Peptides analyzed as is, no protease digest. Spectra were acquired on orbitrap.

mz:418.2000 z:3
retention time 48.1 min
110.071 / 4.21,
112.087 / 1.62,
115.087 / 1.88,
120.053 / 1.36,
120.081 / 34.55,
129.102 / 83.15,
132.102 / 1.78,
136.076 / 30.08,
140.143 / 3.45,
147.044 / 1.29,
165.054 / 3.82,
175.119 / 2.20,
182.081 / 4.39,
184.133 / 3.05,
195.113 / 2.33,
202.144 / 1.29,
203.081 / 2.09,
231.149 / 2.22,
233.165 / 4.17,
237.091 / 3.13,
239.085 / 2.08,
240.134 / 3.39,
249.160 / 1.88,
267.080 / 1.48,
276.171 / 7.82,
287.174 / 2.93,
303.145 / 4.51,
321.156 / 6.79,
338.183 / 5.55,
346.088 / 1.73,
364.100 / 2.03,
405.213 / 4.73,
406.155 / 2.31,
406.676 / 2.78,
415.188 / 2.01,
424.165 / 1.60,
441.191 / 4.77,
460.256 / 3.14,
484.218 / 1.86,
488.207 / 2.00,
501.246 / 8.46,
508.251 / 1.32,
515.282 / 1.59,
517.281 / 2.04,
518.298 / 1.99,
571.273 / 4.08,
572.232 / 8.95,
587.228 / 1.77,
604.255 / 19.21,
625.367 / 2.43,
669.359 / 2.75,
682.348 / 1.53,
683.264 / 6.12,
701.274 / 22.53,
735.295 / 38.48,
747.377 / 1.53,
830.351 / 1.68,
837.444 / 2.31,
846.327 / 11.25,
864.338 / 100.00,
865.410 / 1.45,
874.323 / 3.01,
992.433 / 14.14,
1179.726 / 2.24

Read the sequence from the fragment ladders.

Converting the precursor at m/z 418.2000 (3+) to neutral mass gives 1251.578 Da.

Beginning at water plus a proton (19.018), read the y ions from the C-terminus:
y1 182.081: +163.063 = Y
y2 338.183: +156.102 = R
y3 501.246: +163.063 = Y
y4 604.255: +103.009 = C
y5 735.295: +131.040 = M
y6 864.338: +129.043 = E
y7 992.433: +128.095 = K
From: last y ion; to: whole peptide (MH+); difference: 260.15 = a gap that may be F + L/I (this step gives no order)

These steps get as far as (260.15 Da)KEMCYRY, leaving the gaps open.

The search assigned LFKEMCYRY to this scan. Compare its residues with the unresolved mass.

260.15 Da is LF, whose residues add up to 260.152.
The whole peptide comes to 1251.578 Da, against 1251.578 measured.

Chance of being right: 0.99
Fragment assignments: y6 = 864.34; y5 = 735.30; immonium F = 120.08; immonium Y = 136.08; y4 = 604.26; y7 = 992.43; y6-H2O = 846.33; y3 = 501.25; internal-FK = 276.17; y2-NH3 = 321.16; y2 = 338.18; internal-FKE = 405.21; y1 = 182.08; a2 = 233.17; internal-CY-CO = 239.09; internal-EMC = 364.10; y7-NH3(2+) = 488.21; b4 = 518.30; y3-NH3 = 484.22; y4-NH3 = 587.23; internal-EMC-H2O = 346.09; immonium R-NH3 = 112.09; internal-CY = 267.08